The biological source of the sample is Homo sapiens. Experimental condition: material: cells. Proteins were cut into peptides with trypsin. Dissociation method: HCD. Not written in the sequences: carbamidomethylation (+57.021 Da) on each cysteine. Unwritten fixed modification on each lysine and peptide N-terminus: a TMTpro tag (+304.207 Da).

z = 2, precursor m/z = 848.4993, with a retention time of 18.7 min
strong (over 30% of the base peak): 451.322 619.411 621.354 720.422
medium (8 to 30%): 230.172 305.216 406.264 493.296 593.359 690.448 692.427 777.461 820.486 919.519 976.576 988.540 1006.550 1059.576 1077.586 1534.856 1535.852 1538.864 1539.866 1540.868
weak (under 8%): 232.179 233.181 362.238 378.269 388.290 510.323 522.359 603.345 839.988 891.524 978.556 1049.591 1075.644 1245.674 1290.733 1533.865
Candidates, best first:
1) TSQVGAASAPAK, 0.99
Modified residues: only the fixed ones
Chemical formula: C61[13C]14H128N16[15N]4O23
Calculated mass: 1694.9812 Da
Mass error: +1.7 ppm
Bond coverage: 9 of 11
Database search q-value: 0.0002
From protein: Treacle protein (TCOF1, Q13428)
Protein positions: 368-379
Protein's organism: Homo sapiens
Neutral mass: 1694.984 Da
What each peak is:
intact tag 305.216
a1 378.269
b1 406.264
y1 451.322
b2 493.296
y2 522.359
a3 593.359
b3-H2O 603.345
y3 619.411
b3 621.354
y4 690.448
a4 692.427
b4 720.422
precursor-NH3++ 839.988
a7 891.524
b7 919.519
y8 976.576
a8 978.556
b8-H2O 988.540
b8 1006.550
a9 1049.591
b9-H2O 1059.576
y9 1075.644
b9 1077.586
b11 1245.674
y11 1290.733